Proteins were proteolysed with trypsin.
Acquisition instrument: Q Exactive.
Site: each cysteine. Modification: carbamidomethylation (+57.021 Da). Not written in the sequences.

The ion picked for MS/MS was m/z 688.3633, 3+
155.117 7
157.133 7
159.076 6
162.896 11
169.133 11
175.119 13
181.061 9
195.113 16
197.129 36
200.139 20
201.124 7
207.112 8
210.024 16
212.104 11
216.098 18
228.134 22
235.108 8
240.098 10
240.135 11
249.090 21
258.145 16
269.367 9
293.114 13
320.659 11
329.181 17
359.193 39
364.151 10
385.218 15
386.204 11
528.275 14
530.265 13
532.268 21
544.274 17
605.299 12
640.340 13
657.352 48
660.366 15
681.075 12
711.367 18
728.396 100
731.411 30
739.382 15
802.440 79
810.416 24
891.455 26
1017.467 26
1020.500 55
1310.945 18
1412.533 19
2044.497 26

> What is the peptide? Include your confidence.
KAESQLAYELQAAKEQQK (confidence 99%)

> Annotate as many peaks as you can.
200.139 b(2) | 207.112 int. AY-CO | 216.098 int. SQ | 235.108 int. AY | 258.145 y(2)-NH3 | 293.114 int. YE | 329.181 b(3) | 364.151 int. AYE | 385.218 y(3)-H2O | 386.204 y(3)-NH3 | 532.268 y(4) | 544.274 b(5) | 657.352 b(6) | 660.366 y(5) | 711.367 b(7)-NH3 | 728.396 b(7) | 731.411 y(6) | 802.440 y(7) | 891.455 b(8) | 1020.500 b(9)

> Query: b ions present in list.
b2, b3, b5, b6, b7, b8 and b9.

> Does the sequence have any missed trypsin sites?
2 altogether: after K1 and K14.

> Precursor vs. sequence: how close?
Error in ppm: -0.7 (calculated m/z 688.3638).